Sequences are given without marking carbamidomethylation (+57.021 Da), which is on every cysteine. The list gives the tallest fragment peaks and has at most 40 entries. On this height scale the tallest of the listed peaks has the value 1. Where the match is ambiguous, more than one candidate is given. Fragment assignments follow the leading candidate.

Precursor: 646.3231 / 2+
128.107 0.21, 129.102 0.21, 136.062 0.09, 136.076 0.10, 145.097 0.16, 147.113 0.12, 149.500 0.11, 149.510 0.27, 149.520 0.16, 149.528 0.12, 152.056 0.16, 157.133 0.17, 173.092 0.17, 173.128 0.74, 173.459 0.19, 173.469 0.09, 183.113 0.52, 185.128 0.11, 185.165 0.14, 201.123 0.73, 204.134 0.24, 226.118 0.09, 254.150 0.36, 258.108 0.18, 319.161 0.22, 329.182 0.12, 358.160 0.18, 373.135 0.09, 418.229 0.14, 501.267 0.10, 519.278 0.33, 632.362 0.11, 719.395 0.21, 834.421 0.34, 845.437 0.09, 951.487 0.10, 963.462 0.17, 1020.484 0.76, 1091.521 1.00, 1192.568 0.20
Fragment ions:
147.11 → y1
204.13 → y2
319.16 → y3
418.23 → y4
519.28 → y5
632.36 → y6
719.40 → y7
834.42 → y8
963.46 → y9
1020.48 → y10
1091.52 → y11
1192.57 → y12
201.12 → b2
329.18 → b4
129.10 → y1-H2O
501.27 → y5-H2O
183.11 → b2-H2O
254.15 → b3-H2O
173.13 → a2
145.10 → int TA-CO
173.09 → int TA
258.11 → int AGE
373.14 → int AGED
Peptide call: VTAGEDSITVDGK, probability 99%
Modified residues: none
Chemical formula: C53H90N14O23
Mass error: +1.0 ppm

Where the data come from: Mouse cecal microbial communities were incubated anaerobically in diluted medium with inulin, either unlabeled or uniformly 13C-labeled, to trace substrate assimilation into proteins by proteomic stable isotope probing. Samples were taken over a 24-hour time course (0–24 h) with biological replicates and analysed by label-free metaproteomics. Cleaved with trypsin. Precursors were fragmented using HCD; instrument: Orbitrap Fusion.